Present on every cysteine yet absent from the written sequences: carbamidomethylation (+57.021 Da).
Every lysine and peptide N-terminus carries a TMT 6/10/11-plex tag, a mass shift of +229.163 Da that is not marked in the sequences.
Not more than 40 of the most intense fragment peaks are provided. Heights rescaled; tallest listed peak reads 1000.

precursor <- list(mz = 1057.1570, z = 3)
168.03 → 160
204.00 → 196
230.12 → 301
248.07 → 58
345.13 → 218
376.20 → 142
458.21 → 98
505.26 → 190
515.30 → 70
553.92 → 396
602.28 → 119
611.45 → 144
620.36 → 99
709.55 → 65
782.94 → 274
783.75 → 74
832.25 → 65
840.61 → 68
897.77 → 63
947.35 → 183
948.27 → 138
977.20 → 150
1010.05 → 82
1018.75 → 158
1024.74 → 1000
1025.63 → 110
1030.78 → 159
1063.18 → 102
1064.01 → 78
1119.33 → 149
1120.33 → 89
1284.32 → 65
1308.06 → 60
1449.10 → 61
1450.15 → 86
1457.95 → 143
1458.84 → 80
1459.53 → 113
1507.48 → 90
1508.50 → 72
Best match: DLGSTEDGDGTDDFLT[Phospho]DKEDEK (prob. 98%)
Modified residues: phosphorylation on T16 | Elemental formula: C121[13C]12H209N27[15N]3O56P | Cleavages seen: 13 of 21 | Precursor neutral mass: 3168.449 Da
Labelled peaks:
mz,ion
1024.74,p-H3PO4^3
553.92,y5^2
230.12,b2^2
782.94,y9-H3PO4^2
345.13,b1
505.26,y2
947.35,b7
977.20,y13-H3PO4^2
1119.33,b9
611.45,y6^2
376.20,y1
948.27,b7+i
602.28,b4
1063.18,y15-H3PO4^2
620.36,y3
458.21,b2
1507.48,b13
1120.33,b9+i
1508.50,b13+i
515.30,b3
840.61,y10-H3PO4^2
832.25,b6
709.55,y8-H3PO4^2
897.77,y11-H3PO4^2
1308.06,y20-H3PO4^2

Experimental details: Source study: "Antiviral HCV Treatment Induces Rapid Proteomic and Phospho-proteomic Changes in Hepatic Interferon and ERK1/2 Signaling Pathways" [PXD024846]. Sampled organism(s): Homo sapiens. Recorded for this sample: material: liver biopsy; clinical group: chronic hepatitis C virus infection; treatment: before and after direct-acting antiviral therapy mixed in TMT plex. Instrument | Orbitrap Fusion. Fragments were measured at unit resolution, so match them within 0.5 m/z.